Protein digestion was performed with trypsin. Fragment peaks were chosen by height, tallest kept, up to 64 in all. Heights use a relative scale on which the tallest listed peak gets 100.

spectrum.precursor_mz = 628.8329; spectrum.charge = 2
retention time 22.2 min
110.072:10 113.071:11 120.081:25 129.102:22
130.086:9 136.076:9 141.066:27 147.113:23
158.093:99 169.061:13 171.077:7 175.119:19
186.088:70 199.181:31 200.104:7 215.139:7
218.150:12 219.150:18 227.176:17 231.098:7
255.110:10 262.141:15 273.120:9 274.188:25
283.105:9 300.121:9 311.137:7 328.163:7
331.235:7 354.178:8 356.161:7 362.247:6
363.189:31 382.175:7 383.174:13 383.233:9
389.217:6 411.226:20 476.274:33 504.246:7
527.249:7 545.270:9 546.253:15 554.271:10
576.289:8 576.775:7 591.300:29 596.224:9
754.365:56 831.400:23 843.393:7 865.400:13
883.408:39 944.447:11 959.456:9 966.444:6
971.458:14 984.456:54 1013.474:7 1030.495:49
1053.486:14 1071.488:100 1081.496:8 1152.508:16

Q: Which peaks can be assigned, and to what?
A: 158.093 -> y1-NH3; 175.119 -> y1; 199.181 -> a2; 227.176 -> b2; 274.188 -> y2; 328.163 -> NNV internal; 389.217 -> y3; 504.246 -> y4; 831.400 -> y7; 959.456 -> y8; 1013.474 -> y9-NH3; 1030.495 -> y9

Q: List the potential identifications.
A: IIAQNNVDDVR - 0.99

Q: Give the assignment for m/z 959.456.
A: m/z 959.456 corresponds to y8, i.e. the last 8 residues (QNNVDDVR), charge 1+.

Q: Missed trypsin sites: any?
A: None present.

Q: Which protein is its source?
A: Mitochondrial import inner membrane translocase subunit TIM50-C (ttm50, Q9W4V8), residues 366 to 376.